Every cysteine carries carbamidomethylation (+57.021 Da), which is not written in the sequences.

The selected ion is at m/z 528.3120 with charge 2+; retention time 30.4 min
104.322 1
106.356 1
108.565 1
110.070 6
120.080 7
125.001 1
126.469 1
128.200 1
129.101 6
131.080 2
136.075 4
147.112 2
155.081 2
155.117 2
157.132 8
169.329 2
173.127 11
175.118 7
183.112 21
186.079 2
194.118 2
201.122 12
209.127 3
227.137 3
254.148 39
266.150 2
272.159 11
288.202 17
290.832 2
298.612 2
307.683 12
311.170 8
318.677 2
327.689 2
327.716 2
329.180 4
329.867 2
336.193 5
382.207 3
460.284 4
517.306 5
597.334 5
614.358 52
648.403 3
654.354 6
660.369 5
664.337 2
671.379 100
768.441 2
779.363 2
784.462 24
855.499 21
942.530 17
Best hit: LSALGPGGLSR(+28.03)
Estimated probability: 0.30
Other contenders: other (prob. 0.70)
Explained peaks: 671.379 = y7, 614.358 = y6, 254.148 = b3-H2O, 784.462 = y8, 855.499 = y9, 183.112 = b2-H2O, 942.530 = y10, 307.683 = y6++, 201.122 = b2, 272.159 = b3, 173.127 = a2, 654.354 = y7-NH3, 597.334 = y6-NH3, 517.306 = y5, 336.193 = y7++, 460.284 = y4, 329.180 = int. SALG, 155.081 = int. GP

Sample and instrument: The sample material stems from Flavobacterium johnsoniae UW101. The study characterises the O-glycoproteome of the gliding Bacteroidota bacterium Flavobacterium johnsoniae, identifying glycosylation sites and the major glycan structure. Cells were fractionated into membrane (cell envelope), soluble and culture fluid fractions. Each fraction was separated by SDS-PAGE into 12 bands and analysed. Conditions of this sample: strain: UW101; material: soluble fraction; extract: SDS-PAGE gel bands, trypsin digest. Enzymatic digestion was performed using trypsin. Instrument = Orbitrap Fusion Lumos.